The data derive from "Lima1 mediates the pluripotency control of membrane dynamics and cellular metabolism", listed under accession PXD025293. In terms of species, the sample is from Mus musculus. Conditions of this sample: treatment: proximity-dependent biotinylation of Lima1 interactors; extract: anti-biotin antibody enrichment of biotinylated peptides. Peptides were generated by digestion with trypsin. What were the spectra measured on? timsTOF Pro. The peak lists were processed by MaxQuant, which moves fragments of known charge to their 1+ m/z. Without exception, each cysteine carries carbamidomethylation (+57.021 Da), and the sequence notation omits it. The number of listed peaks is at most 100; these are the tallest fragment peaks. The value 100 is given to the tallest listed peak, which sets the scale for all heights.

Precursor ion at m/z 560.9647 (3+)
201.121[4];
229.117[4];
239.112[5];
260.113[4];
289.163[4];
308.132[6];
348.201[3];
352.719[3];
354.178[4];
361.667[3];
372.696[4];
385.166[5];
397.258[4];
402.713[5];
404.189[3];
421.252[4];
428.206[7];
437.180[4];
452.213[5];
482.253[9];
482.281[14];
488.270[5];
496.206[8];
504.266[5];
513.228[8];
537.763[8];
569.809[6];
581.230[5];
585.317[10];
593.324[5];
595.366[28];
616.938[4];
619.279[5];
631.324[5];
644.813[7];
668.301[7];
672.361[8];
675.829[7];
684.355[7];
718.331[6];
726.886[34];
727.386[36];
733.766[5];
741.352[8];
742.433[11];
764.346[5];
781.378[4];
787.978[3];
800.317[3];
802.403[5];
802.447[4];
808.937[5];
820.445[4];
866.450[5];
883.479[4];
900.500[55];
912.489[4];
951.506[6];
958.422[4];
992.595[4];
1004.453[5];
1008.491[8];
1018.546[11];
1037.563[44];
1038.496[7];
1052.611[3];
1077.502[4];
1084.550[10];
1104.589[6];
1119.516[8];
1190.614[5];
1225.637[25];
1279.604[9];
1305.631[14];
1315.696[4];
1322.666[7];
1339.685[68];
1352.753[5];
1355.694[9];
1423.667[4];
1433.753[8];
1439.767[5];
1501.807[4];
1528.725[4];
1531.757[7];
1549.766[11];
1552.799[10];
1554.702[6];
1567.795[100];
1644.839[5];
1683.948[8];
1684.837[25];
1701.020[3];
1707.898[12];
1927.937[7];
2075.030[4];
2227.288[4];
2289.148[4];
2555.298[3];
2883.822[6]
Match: IDLNSTHGTFLGHIR (prob. 0.99)
Monoisotopic mass: 1679.8744 Da
Precursor error: -1.2 ppm
Intensity explained: 49%
From protein: Nuclear inhibitor of protein phosphatase 1 (Ppp1r8, Q8R3G1)
Measured neutral mass: 1679.872 Da
Peptide ends: one end was not made by the enzyme
Order not shown by the fragments: G8-T9, G12-R15
What each peak is:
ion	m/z
a2	201.121
b2	229.117
TH internal	239.112
LGHI internal	421.252
y4	482.281
y10^2	569.809
y5	595.366
y13^2	726.886
y13^2 13C	727.386
y6	742.433
b7-17	764.346
b7	781.378
y8-17	883.479
y8	900.500
y9	1037.563
y11	1225.637
y12-17	1322.666
y12	1339.685
y14-18	1549.766
y14	1567.795